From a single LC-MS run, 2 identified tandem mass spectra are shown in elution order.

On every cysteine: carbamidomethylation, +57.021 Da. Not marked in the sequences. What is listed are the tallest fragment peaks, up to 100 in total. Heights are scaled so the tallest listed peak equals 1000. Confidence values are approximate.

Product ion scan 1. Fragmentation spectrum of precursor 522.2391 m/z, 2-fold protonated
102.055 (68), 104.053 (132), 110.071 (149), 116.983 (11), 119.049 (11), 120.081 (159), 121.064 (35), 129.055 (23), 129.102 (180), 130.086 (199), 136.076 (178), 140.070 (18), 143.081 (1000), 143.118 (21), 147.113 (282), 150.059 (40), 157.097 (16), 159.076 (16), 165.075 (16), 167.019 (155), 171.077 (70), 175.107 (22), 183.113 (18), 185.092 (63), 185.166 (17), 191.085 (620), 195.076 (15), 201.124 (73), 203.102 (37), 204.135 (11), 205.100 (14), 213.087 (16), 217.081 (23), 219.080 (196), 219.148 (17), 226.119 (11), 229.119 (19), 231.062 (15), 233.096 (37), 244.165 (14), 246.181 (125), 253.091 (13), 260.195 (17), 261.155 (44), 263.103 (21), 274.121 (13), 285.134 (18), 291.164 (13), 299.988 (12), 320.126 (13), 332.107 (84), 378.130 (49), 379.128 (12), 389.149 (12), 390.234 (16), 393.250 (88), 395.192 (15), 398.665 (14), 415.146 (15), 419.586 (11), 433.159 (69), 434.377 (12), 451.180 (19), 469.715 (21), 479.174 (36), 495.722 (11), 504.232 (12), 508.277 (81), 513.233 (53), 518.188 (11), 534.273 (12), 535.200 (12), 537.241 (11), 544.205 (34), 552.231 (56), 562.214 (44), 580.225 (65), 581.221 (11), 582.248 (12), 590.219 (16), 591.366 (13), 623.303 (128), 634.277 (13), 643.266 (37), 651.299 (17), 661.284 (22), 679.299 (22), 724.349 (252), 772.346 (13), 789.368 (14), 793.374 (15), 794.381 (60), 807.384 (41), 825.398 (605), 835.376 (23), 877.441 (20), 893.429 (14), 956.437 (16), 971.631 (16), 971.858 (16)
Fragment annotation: 147.113 = y1+ | 246.181 = y2+ | 393.250 = y3+ | 508.277 = y4+ | 623.303 = y5+ | 724.349 = y6+ | 825.398 = y7+ | 956.437 = y8+ | 219.080 = b2+ | 320.126 = b3+ | 129.102 = y1-H2O+ | 130.086 = y1-NH3+ | 807.384 = y7-H2O+ | 469.715 = y8-H2O++ | 518.188 = b5-H2O+ | 191.085 = a2+ | 513.233 = parent-H2O++ | 175.107 = int TT-CO | 185.092 = int TT-H2O | 203.102 = int TT | 205.100 = int MT-CO | 217.081 = int TD | 231.062 = int DD | 233.096 = int MT | 263.103 = int DF | 332.107 = int TDD | 378.130 = int DDF | 433.159 = int TTDD | 479.174 = int TDDF | 104.053 = immonium M | 120.081 = immonium F
Hits:
* SMTTDDFVK | 99%
Precursor error: -0.4 ppm
Share of listed intensity explained: 56%

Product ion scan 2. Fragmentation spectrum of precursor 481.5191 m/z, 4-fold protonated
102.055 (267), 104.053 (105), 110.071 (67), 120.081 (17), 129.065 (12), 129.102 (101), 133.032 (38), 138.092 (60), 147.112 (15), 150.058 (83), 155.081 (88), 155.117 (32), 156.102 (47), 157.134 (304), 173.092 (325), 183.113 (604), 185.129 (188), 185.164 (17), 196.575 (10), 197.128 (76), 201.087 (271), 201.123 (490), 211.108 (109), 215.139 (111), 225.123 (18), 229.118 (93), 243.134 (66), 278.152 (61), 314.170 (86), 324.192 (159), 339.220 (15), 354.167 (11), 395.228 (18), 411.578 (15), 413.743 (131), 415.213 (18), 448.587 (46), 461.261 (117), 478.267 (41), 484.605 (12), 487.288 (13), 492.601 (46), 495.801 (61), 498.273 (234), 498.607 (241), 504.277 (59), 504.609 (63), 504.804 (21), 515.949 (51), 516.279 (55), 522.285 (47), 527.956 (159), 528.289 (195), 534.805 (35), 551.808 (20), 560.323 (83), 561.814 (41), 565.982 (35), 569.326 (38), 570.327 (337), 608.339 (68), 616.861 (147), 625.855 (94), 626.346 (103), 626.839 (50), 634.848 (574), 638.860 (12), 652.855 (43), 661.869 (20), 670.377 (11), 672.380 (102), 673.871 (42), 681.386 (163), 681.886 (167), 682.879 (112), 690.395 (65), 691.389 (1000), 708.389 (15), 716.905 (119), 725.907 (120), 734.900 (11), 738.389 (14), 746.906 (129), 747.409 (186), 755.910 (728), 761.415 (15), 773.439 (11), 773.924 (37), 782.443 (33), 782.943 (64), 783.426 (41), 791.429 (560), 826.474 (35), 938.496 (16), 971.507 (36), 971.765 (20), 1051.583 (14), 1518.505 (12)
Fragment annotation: 150.058 = y1+ | 278.152 = y2+ | 415.213 = y3+ | 670.377 = y5+ | 826.474 = y6+ | 413.743 = y6++ | 478.267 = y7++ | 534.805 = y8++ | 570.327 = y9++ | 634.848 = y10++ | 691.389 = y11++ | 461.261 = y11+++ | 755.910 = y12++ | 504.277 = y12+++ | 791.429 = y13++ | 527.956 = y13+++ | 229.118 = b2+ | 938.496 = y7-NH3+ | 1051.583 = y8-NH3+ | 561.814 = y9-NH3++ | 682.879 = y11-NH3++ | 746.906 = y12-H2O++ | 747.409 = y12-NH3++ | 211.108 = b2-H2O+ | 324.192 = b3-H2O+ | 395.228 = b4-H2O+ | 102.055 = a1+ | 201.123 = a2+ | 157.134 = int LA-CO | 173.092 = int AE-CO | 185.129 = int LA | 201.087 = int AE | 215.139 = int EL-CO | 225.123 = int EL-H2O | 243.134 = int EL | 314.170 = int LAE | 104.053 = immonium M | 110.071 = immonium H | 504.609 = y12+++ isotope | 528.289 = y13+++ isotope
Hits:
* EVLAELEALERRVHKM | 99%
Precursor error: +3.4 ppm
Share of listed intensity explained: 66%

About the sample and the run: Source species: Homo sapiens. Recorded for this sample: method: Q Exactive, LC-MS/MS. Peptides were fragmented with HCD.